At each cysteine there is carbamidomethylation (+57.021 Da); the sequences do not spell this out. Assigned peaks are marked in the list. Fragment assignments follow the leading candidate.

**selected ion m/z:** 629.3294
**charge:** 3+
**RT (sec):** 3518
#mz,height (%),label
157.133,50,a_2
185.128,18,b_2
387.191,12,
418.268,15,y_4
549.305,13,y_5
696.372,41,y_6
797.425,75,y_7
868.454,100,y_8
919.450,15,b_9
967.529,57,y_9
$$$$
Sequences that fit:
1) LASGVDFTQVATFMTGLK, 0.90
Modifications: none | Chemical formula: C85H136N20O26S | Matched intensity: 97% | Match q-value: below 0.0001 | Organism: Nezara viridula

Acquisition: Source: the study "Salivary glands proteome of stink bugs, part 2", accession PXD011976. Organism(s): Nezara viridula. Sample conditions: material: salivary glands; sex and stage: mature female; extract: soluble protein extract, trypsin digest. Digested with trypsin. Instrument | Q Exactive Plus.